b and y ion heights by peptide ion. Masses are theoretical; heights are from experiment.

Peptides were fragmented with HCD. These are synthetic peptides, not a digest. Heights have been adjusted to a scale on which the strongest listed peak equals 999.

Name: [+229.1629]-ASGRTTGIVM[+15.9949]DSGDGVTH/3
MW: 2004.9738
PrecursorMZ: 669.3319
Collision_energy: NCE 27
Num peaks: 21
156.077 999 y1
257.124 500 y2
301.207 10 b1
351.708 20 b5²⁺
356.193 10 y3
413.214 160 y4
430.743 10 b7²⁺
487.285 20 b8²⁺
536.819 60 b9²⁺
585.263 20 y6
610.337 30 b10²⁺
667.850 210 b11²⁺
672.295 90 y7
711.366 30 b12²⁺
739.877 20 b13²⁺
787.322 20 y8
797.391 330 b14²⁺
825.901 280 b15²⁺
853.394 20 y17²⁺
875.436 410 b16²⁺
925.959 420 b17²⁺

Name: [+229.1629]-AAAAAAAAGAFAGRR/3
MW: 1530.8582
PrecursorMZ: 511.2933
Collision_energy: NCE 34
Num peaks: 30
175.119 619 y1
230.143 60 y4²⁺
301.207 130 b1
303.677 150 y5²⁺
339.196 90 y6²⁺
367.706 230 y7²⁺
372.244 80 b2
388.242 90 y3
403.225 250 y8²⁺
438.744 170 y9²⁺
443.282 170 b3
459.279 180 y4
474.262 110 y10²⁺
509.781 60 y11²⁺
514.319 559 b4
545.299 70 y12²⁺
580.818 100 y13²⁺
585.356 999 b5
606.347 220 y5
616.336 230 y14²⁺
656.393 819 b6
677.384 90 y6
679.381 430 b14²⁺
727.430 330 b7
734.406 300 y7
798.467 70 b8
805.443 140 y8
855.489 80 b9
876.480 70 y9
926.526 60 b10

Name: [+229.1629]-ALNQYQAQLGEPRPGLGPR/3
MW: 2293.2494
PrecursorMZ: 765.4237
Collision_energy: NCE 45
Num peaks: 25
175.119 330 y1
272.172 90 y2
298.679 30 y6²⁺
301.207 999 b1
329.193 140 y3
376.730 20 y7²⁺
414.291 639 b2
425.256 330 y8²⁺
442.277 60 y4
499.299 60 y5
518.288 50 y10²⁺
528.334 849 b3
574.830 20 y11²⁺
596.352 739 y6
656.393 989 b4
674.378 30 y13²⁺
738.408 20 y14²⁺
819.456 260 b5
849.505 90 y8
947.515 170 b6
1018.552 210 b7
1035.569 40 y10
1146.610 20 b8
1259.695 40 b9
1347.749 10 y13

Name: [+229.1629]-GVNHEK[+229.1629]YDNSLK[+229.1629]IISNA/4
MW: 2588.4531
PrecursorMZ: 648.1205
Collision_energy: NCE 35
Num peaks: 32
204.098 140 y2
287.192 20 b1
291.130 110 y3
319.185 240 b4²⁺
375.226 260 b6³⁺
383.706 280 b5²⁺
386.260 80 b2
404.214 30 y4
429.580 160 b7³⁺
467.922 519 b8³⁺
500.303 260 b3
505.937 320 b9³⁺
517.298 20 y5
534.947 410 b10³⁺
562.335 90 b6²⁺
572.642 110 b11³⁺
637.362 80 b4
652.375 10 y10²⁺
691.728 999 b12³⁺
701.380 220 b8²⁺
729.423 539 b13³⁺
758.401 100 b9²⁺
766.405 30 b5
767.117 260 b14³⁺
796.128 90 b15³⁺
801.917 80 b10²⁺
834.142 40 b16³⁺
858.459 40 b11²⁺
874.556 110 y6
912.535 20 y12²⁺
987.640 20 y7
1074.672 10 y8

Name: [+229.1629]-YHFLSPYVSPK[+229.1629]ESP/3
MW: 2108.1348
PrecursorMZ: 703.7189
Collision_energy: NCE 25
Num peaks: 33
116.071 100 y1
203.103 70 y2
339.184 190 b3²⁺
393.234 30 b1
393.732 300 y5²⁺
395.726 160 b4²⁺
437.248 250 y6²⁺
439.242 509 b5²⁺
486.782 80 y7²⁺
487.768 150 b6²⁺
530.292 130 b2
568.313 40 y8²⁺
569.300 989 b7²⁺
616.840 809 y9²⁺
618.834 949 b8²⁺
660.356 260 y10²⁺
662.350 729 b9²⁺
677.361 120 b3
689.403 90 y4
710.877 30 b10²⁺
786.456 999 y5
790.445 370 b4
873.488 969 y6
877.477 739 b5
954.027 60 b12²⁺
972.556 260 y7
997.543 90 b13²⁺
1135.620 60 y8
1137.593 100 b7
1232.672 170 y9
1236.661 100 b8
1319.704 60 y10
1323.693 60 b9

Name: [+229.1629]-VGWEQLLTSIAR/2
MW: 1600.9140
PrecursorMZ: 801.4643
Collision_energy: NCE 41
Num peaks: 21
175.119 989 y1
246.156 180 y2
329.239 589 b1
359.240 100 y3
386.260 470 b2
446.272 180 y4
547.320 170 y5
572.339 420 b3
637.349 20 y11²⁺
660.404 180 y6
701.382 579 b4
773.488 140 y7
829.441 999 b5
901.547 290 y8
942.525 509 b6
1030.589 170 y9
1055.609 160 b7
1156.656 60 b8
1216.668 90 y10
1243.688 50 b9
1273.690 450 y11

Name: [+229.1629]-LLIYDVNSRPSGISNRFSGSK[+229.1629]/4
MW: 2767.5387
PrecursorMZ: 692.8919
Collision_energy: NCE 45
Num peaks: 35
343.254 939 b1
376.276 320 y1
455.769 30 y6²⁺
456.338 999 b2
463.308 170 y2
512.790 30 y7²⁺
520.329 330 y3
541.304 10 y13³⁺
556.307 70 y8²⁺
569.422 699 b3
607.361 460 y4
641.359 250 y10²⁺
652.382 80 b9²⁺
672.379 20 b16³⁺
684.875 130 y11²⁺
732.486 180 b4
733.402 450 y12²⁺
754.430 290 y5
771.743 20 y19³⁺
772.935 100 b12²⁺
798.431 20 b20³⁺
809.438 70 y20³⁺
811.452 30 y13²⁺
829.477 50 b13²⁺
847.513 899 b5
930.015 50 b15²⁺
946.581 90 b6
961.524 70 y16²⁺
1024.574 20 y7
1060.624 40 b7
1100.569 40 y18²⁺
1111.606 30 y8
1147.656 50 b8
1213.653 50 y20²⁺
1465.796 50 y12

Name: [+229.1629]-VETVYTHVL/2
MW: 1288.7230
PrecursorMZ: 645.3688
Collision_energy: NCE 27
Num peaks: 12
231.170 20 y2
329.239 10 b1
368.229 80 y3
458.281 10 b2
469.277 30 y4
530.287 999 b7²⁺
579.821 889 b8²⁺
632.340 20 y5
658.397 50 b4
821.461 80 b5
922.508 270 b6
1059.567 30 b7

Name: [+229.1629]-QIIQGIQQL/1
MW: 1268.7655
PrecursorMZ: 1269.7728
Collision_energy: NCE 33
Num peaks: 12
260.160 30 y2
358.229 789 b1
388.219 40 y3
471.313 999 b2
584.397 869 b3
686.383 30 y6
712.456 699 b4
769.477 749 b5
799.467 10 y7
882.561 460 b6
1010.620 280 b7
1138.678 120 b8

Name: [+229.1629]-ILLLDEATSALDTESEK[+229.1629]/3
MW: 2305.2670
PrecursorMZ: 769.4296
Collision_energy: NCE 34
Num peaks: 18
343.254 70 b1
376.276 549 y1
456.338 150 b2
505.318 440 y2
569.422 340 b3
592.350 999 y3
682.506 579 b4
721.393 400 y4
797.533 589 b5
822.441 480 y5
926.576 589 b6
937.468 659 y6
997.613 440 b7
1050.552 330 y7
1098.661 110 b8
1185.693 60 b9
1256.730 80 b10
1484.841 50 b12

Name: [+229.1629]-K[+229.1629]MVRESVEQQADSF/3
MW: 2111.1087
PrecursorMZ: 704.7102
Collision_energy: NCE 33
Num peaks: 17
166.086 999 y1
253.118 978 y2
294.218 42 b1²⁺
359.738 21 b2²⁺
368.145 83 y3
409.272 21 b3²⁺
487.323 42 b4²⁺
551.844 62 b5²⁺
587.428 21 b1
595.360 125 b6²⁺
644.894 146 b7²⁺
709.416 708 b8²⁺
773.445 853 b9²⁺
837.474 708 b10²⁺
872.993 250 b11²⁺
930.506 770 b12²⁺
974.022 104 b13²⁺